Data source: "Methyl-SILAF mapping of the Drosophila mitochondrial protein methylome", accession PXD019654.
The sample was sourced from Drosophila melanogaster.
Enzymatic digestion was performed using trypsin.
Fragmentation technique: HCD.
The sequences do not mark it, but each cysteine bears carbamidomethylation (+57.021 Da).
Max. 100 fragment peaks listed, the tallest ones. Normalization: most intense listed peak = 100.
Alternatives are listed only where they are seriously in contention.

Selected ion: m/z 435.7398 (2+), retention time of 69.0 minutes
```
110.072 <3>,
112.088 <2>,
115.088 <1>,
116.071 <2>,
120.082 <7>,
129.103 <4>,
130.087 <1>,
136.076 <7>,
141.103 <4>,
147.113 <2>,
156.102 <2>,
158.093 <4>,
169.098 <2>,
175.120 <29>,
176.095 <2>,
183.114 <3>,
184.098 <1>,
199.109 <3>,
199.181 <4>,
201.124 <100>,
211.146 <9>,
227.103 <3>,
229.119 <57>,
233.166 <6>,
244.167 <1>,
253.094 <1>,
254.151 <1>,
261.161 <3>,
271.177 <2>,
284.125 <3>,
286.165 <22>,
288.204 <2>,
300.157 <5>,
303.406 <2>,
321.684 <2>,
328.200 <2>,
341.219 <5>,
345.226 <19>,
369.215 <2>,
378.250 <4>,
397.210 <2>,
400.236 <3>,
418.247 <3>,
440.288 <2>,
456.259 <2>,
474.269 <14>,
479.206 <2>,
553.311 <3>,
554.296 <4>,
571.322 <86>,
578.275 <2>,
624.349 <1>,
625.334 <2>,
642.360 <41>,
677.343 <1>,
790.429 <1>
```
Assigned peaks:
201.124 → a2
571.322 → y5
229.119 → b2
642.360 → y6
175.120 → y1
286.165 → y5++
345.226 → y3
474.269 → y4
300.157 → b3
141.103 → internal AP-CO
158.093 → y1-NH3
554.296 → y5-NH3
227.103 → internal PE
199.109 → internal PE-CO
553.311 → y5-H2O
284.125 → internal PEG
169.098 → internal AP
112.088 → imm R-NH3
328.200 → y3-NH3
397.210 → b4
369.215 → a4
271.177 → y2-NH3
456.259 → y4-H2O
321.684 → y6++
625.334 → y6-NH3
288.204 → y2
624.349 → y6-H2O
Sequences that fit:
  DLAPEGIR (firm)
Modified residues: none | Chemical formula: C37H63N11O13 | Monoisotopic mass: 869.4607 Da | Explained intensity: 83% | Bonds covered: 6 of 7 | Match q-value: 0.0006